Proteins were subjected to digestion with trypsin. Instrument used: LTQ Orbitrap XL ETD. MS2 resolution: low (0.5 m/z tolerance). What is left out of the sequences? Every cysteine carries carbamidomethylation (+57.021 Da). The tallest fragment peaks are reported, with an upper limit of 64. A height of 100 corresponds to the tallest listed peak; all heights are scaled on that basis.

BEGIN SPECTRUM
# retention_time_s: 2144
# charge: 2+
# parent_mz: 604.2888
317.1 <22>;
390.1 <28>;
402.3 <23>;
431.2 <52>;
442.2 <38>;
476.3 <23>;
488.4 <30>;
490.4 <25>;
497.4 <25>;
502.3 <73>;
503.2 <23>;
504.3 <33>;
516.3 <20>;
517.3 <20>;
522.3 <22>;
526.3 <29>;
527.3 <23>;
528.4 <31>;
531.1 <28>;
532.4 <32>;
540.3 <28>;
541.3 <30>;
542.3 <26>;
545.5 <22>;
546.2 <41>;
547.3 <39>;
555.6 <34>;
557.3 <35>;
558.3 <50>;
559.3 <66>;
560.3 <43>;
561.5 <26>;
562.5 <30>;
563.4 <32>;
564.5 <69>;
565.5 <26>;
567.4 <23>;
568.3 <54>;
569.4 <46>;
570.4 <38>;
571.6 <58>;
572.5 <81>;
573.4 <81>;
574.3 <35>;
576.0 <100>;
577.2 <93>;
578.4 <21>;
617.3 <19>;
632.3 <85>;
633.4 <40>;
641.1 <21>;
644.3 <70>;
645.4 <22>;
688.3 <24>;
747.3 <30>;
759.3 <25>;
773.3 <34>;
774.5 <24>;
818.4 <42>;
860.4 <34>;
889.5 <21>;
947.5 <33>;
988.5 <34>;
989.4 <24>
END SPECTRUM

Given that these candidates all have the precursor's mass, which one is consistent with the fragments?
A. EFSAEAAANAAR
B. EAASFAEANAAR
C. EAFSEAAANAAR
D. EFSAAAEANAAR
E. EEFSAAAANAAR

Option: C; peptide: EAFSEAAANAAR.

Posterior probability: 99%
Fragment matches: y3 = 317.1, y4 = 431.2, y5 = 502.3, y5 13C = 503.2, y10^2 = 504.3, b5-18 = 546.2, y6 = 573.4, y6 13C = 574.3, b6-18 = 617.3, y7 = 644.3, y7 13C = 645.4, b7-18 = 688.3, b8-18 = 759.3, y8 = 773.3, y9 = 860.4